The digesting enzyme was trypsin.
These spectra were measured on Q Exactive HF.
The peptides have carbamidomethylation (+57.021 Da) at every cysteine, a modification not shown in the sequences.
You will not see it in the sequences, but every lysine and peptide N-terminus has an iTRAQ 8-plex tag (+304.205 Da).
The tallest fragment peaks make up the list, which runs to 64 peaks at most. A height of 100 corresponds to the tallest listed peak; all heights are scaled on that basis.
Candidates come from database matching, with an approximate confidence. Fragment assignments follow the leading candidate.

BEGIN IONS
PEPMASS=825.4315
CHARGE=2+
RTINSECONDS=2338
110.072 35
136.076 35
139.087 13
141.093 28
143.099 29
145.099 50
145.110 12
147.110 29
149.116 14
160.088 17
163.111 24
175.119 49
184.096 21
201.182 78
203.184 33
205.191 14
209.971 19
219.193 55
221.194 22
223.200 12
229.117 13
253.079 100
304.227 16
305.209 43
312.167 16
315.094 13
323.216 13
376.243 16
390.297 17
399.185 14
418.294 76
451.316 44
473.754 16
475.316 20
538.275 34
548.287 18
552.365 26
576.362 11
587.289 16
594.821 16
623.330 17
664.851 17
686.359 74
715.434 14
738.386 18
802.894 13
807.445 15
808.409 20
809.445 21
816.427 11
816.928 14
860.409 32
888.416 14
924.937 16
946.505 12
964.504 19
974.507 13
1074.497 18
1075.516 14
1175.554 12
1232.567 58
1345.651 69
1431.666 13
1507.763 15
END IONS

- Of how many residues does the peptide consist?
  Residues: 14.

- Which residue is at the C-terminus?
  R = arginine.

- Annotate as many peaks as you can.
  175.119 = y1+ | 587.289 = y7+ | 686.359 = y8+ | 888.416 = y10+ | 1074.497 = y11+ | 1175.554 = y12+ | 1232.567 = y13+ | 418.294 = b1+ | 475.316 = b2+ | 576.362 = b3+ | 964.504 = b6+ | 312.167 = y3-NH3+ | 946.505 = b6-H2O+ | 390.297 = a1+ | 816.427 = prec-H2O++ | 816.928 = prec-NH3++

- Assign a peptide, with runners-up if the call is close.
  LGTWSDVGSGGPGR
Match probability: 0.99

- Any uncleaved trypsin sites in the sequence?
  Count: 0.

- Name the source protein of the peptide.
  Translocon Sec61/SecY plug domain-containing protein (C7M84_011158, A0A3R7NYQ7), residues 385 to 398; it is shared, with other genes numbering 1.

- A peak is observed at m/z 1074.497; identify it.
  m/z 1074.497 = y11+; the last 11 residues (WSDVGSGGPGR), charge 1+.